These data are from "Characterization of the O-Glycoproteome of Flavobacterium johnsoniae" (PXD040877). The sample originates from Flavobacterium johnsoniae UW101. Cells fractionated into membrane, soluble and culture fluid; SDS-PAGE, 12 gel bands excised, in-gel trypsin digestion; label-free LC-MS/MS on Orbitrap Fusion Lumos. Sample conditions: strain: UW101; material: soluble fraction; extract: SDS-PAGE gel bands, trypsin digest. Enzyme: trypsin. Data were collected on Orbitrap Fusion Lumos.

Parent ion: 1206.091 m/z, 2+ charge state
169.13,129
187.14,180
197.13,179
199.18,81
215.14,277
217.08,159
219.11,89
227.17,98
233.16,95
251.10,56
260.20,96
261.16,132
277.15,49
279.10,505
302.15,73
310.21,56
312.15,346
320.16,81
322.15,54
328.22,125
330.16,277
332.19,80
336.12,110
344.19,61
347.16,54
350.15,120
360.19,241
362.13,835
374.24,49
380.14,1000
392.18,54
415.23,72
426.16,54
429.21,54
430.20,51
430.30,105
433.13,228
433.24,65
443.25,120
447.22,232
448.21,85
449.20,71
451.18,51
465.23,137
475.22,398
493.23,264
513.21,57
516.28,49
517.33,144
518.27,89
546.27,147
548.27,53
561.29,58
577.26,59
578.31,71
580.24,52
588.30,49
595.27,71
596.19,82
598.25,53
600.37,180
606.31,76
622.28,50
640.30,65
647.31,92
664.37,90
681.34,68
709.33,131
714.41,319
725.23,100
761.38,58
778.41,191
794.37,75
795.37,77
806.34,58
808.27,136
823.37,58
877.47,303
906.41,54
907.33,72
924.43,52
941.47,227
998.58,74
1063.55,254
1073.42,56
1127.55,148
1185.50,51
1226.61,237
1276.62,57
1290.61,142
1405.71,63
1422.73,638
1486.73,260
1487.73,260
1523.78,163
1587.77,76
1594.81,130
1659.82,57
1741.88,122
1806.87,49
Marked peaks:
251.10	a2
260.20	y2
279.10	b2
302.15	int. FAT-H2O
310.21	int. TLI-H2O
312.15	int. DTL-H2O
320.16	int. FAT
328.22	int. TLI
330.16	int. DTL
332.19	int. IFA
360.19	int. PVY
362.13	b3-H2O
374.24	int. LIF
380.14	b3
430.30	y4
433.24	int. IFAT
443.25	int. DTLI
465.23	a4
475.22	b4-H2O
493.23	b4
513.21	int. YWY
517.33	y5
546.27	int. PVYW
578.31	a5
588.30	b5-H2O
600.37	y6-CH4SO
606.31	b5
664.37	y6
709.33	int. PVYWY
714.41	y7-CH4SO
761.38	y7-NH3
778.41	y7
823.37	int. PVYWYN
877.47	y8-CH4SO
941.47	y8
1063.55	y9-CH4SO
1127.55	y9
1226.61	y10-CH4SO
1290.61	y10
1422.73	y12-CH4SO
1486.73	y12
1487.73	y12 isotope
1523.78	y13-CH4SO
1587.77	y13
1594.81	y14-CH4SO
1741.88	y15-CH4SO
Peptide call: YDTLIFATPVYWYNM[Oxidation]SGILK
Match probability: 0.99
Modifications: oxidation on M15 | Bonds covered: 14 of 19 | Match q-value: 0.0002 | Observed mass: 2410.167 Da | Order not fixed by the main ion series: Y1-D2, F6-A7, P9-V10, G17-I18, L19-K20